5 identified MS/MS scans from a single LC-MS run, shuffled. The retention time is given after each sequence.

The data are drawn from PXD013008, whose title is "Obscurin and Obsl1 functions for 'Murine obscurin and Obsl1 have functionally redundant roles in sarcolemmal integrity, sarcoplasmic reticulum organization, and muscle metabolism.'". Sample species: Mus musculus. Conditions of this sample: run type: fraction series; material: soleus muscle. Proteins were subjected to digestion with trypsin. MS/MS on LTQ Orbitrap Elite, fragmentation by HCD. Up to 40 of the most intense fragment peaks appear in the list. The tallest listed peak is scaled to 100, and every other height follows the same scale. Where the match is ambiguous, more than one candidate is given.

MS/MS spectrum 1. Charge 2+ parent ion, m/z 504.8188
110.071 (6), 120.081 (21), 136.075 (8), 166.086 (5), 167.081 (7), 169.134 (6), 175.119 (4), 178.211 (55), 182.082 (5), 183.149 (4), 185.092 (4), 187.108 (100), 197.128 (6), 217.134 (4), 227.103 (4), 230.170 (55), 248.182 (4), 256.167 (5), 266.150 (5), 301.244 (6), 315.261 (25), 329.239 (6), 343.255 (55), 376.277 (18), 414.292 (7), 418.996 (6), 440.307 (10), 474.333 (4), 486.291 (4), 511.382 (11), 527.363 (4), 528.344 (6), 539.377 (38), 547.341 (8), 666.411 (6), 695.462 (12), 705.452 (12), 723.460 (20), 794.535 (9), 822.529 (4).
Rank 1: (tmt)-LPVPSVPA [highly likely, 95%]
Labelled peaks:
y(2): 187.108
b(1): 343.255
b(2): 440.307
b(3): 539.377
b(5): 723.460
b(6): 822.529
b(5)-H2O: 705.452
a(1): 315.261
a(3): 511.382
a(5): 695.462
a(6): 794.535
int. PS-H2O: 167.081
int. PV-CO: 169.134
int. PS: 185.092
int. PV: 197.128
intact tag: 230.170
Retention time: 54.5 min

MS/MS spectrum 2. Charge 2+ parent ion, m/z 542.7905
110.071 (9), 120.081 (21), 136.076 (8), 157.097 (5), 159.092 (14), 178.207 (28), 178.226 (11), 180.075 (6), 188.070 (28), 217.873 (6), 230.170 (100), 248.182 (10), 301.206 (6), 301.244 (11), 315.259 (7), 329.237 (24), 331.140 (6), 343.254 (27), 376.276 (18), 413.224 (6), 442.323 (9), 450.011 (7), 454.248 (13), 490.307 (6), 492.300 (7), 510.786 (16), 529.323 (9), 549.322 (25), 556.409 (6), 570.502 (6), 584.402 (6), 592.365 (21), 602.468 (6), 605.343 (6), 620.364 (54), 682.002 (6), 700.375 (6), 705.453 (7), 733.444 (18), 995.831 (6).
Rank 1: (tmt)-VYGALM(ox)W [almost certain, 98%]
Labelled peaks:
b(1): 329.237
b(2): 492.300
b(3): 549.322
b(4): 620.364
b(5): 733.444
a(1): 301.244
a(4): 592.365
a(5): 705.453
p-CH4SO 2+: 510.786
imm. Y: 136.076
imm. W: 159.092
intact tag: 230.170
Retention time: 69.0 min

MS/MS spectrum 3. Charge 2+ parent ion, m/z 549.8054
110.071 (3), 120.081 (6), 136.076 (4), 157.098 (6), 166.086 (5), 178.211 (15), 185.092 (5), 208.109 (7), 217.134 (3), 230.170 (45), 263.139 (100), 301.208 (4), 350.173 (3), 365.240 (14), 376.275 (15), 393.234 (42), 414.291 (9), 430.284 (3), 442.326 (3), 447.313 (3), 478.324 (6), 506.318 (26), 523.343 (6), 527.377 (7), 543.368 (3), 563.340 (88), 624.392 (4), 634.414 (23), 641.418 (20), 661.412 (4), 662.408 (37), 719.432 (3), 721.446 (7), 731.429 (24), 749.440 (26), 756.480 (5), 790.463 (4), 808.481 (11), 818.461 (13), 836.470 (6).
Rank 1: (tmt)-YLGVSSPF [almost certain, 99%]
Labelled peaks:
y(1): 166.086
y(2): 263.139
y(3): 350.173
b(1): 393.234
b(2): 506.318
b(3): 563.340
b(4): 662.408
b(5): 749.440
b(6): 836.470
b(5)-H2O: 731.429
b(6)-H2O: 818.461
a(1): 365.240
a(2): 478.324
a(4): 634.414
a(5): 721.446
a(6): 808.481
int. GV: 157.098
int. SP: 185.092
imm. F: 120.081
imm. Y: 136.076
intact tag: 230.170
Retention time: 60.1 min

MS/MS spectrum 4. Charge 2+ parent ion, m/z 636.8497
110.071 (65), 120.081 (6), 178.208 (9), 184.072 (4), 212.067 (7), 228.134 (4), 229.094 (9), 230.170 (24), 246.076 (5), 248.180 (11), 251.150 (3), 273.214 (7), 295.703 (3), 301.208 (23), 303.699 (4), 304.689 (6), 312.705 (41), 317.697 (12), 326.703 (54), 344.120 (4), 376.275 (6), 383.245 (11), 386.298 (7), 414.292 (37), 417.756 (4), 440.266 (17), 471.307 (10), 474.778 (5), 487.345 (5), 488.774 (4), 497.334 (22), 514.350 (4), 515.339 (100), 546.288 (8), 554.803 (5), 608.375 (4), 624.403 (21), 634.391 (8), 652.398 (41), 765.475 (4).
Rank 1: (tmt)-AITHLNNNF [highly likely, 95%]
Labelled peaks:
b(1): 301.208
b(2): 414.292
b(3): 515.339
b(4): 652.398
b(4) 2+: 326.703
b(5): 765.475
b(5) 2+: 383.245
b(6) 2+: 440.266
b(4)-H2O: 634.391
b(4)-H2O 2+: 317.697
b(7)-NH3 2+: 488.774
a(1): 273.214
a(2): 386.298
a(3): 487.345
a(4): 624.403
int. LN: 228.134
int. NN: 229.094
int. HL: 251.150
imm. H: 110.071
imm. F: 120.081
intact tag: 230.170
Retention time: 35.7 min

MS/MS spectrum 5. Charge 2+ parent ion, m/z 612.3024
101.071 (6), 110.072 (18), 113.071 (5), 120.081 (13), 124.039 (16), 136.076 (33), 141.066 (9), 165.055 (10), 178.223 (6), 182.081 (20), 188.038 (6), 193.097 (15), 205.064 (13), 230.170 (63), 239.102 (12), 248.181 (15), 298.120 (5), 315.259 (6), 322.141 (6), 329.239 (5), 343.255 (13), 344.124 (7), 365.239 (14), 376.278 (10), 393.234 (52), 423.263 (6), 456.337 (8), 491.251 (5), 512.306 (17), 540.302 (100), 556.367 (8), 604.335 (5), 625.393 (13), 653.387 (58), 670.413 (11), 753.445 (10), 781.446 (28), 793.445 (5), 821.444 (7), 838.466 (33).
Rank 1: (tmt)-YFLQGM(ox)GY [almost certain, 99%]
Labelled peaks:
y(1): 182.081
y(2): 239.102
b(1): 393.234
b(2): 540.302
b(3): 653.387
b(4): 781.446
b(5): 838.466
y(3)-CH4SO: 322.141
b(5)-NH3: 821.444
a(1): 365.239
a(2): 512.306
a(3): 625.393
a(4): 753.445
int. GM(ox): 205.064
imm. Q: 101.071
imm. F: 120.081
imm. Y: 136.076
intact tag: 230.170
Retention time: 50.0 min